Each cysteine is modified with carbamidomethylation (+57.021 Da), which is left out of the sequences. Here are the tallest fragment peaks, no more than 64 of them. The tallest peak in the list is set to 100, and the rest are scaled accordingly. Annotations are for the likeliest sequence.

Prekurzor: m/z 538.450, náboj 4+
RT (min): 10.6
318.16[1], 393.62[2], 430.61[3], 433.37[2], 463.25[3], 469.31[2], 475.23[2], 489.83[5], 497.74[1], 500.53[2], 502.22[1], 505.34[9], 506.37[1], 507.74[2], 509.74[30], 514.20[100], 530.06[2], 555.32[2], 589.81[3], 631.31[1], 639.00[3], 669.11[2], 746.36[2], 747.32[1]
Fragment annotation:
639.00  y10(2+)
469.31  y11(3+) +E
507.74  y12(3+) +D
589.81  y10-H3PO4(2+)
530.06  b9-H3PO4(2+)
514.20  precursor-H3PO4(4+)
Candidate sequences:
* KEEDEDES[Phospho]DEDDHHVSR 98%
Molecular formula: C80H120N25O43P | Species: Mus musculus | Neutral mass: 2149.771 Da

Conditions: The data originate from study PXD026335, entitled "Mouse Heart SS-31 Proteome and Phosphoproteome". organism=Mus musculus. Digestion: trypsin. Fragmentation was carried out by CID. Fragment m/z values are accurate only to about 0.5.